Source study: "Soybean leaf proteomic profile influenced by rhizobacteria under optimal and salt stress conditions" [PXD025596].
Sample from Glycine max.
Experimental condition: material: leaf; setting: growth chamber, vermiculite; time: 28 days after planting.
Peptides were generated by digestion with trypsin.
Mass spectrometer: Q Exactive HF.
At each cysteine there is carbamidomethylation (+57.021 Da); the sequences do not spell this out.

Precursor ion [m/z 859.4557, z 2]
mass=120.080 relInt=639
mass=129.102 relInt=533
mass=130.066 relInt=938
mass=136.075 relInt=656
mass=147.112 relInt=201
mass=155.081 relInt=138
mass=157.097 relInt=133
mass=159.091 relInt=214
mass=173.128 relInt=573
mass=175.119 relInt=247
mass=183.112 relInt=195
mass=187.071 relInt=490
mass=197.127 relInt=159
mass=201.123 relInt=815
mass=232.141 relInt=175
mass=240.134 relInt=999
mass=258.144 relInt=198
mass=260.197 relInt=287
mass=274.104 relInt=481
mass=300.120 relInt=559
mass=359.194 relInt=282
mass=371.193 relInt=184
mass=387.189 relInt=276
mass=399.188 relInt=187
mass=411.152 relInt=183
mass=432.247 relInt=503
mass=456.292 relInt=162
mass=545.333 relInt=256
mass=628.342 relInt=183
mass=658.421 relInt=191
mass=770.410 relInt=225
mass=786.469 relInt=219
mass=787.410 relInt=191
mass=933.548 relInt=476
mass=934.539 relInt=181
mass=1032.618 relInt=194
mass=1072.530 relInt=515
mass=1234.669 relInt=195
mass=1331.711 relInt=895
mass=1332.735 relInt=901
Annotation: y1 +K (147.11), y2 +I (260.20), y4 +GD (432.25), y5 +L (545.33), y6 +L (658.42), y7 +Q (786.47), y8 +F (933.55), y9 +V (1032.62), y11 +SD (1234.67), y12 +P (1331.71), b2 +LS (201.12), b3 +G (258.14), b4 +E (387.19), y1-H2O (129.10), b2-H2O (183.11), b3-H2O (240.13), a2 (173.13), a4 (359.19), internal-GE (187.07), internal-SGE (274.10), internal-PSD (300.12), internal-PSDV (399.19), immonium F (120.08)
Candidate: LSGEPSDVFQLLGDIK
How sure: 0.99
Close rivals: nothing close
Modifications: none; Precursor error: +2.0 ppm; Bond coverage: 12 of 15; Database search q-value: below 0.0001; Observed mass: 1716.897 Da; Stretches of unproven order: L1-S2, S6-D7, G13-D14